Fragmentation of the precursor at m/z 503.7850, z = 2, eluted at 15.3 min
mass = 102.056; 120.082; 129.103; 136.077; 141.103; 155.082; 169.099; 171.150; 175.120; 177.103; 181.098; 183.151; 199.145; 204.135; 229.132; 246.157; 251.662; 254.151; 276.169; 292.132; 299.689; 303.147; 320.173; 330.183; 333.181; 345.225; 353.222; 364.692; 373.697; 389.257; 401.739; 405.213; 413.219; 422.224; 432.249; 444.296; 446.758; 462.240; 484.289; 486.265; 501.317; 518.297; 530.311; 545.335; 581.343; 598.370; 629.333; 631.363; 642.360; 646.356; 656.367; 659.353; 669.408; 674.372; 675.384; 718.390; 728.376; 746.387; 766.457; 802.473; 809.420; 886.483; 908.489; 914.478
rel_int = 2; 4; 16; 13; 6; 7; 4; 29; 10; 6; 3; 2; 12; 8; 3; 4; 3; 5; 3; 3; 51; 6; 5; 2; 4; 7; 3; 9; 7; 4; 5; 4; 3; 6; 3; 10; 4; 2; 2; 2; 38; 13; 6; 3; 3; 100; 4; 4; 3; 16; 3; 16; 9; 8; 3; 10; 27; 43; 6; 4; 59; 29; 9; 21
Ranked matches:
1) GFKEIVEGK [90%]
Molecular formula: C46H75N11O14; Share of listed intensity explained: 10%; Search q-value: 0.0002; Protein match: ATP synthase subunit beta (atpD, A0A8S0XAE2); Location: 430-438; Precursor neutral mass: 1005.555 Da; Stretches of unproven order: G1-F2, G8-K9
Matched peaks:
ion	m/z
immonium E	102.056
immonium F	120.082
y1-H2O	129.103
a2	177.103
y2	204.135
y3	333.181
y7 2+	401.739
b8-NH3 2+	422.224
y4	432.249
b4	462.240
y5	545.335
y6-H2O	656.367
y6	674.372
y7	802.473
Apparently also in the isolation window: YRPIESPAPGVVAR/3 at m/z 504.62, with y1 175.120, y2 246.157, b2 320.173, y3 345.225, y4 444.296, y5 501.317, b4 530.311, y6 598.370, b5 659.353, y7 669.408, b6 746.387, b8 914.478

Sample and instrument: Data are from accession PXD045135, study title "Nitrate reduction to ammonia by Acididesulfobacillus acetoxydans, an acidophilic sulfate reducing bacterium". Sample species: Acididesulfobacillus acetoxydans. Experimental condition: strain: DSM 29876; material: cells; medium: anoxic basal medium with glycerol and yeast extract; time: mid-exponential phase; treatment: sulfate as electron acceptor (20 mM sulfate). Protease used: trypsin. Spectra were recorded on Orbitrap Exploris 480 using HCD fragmentation.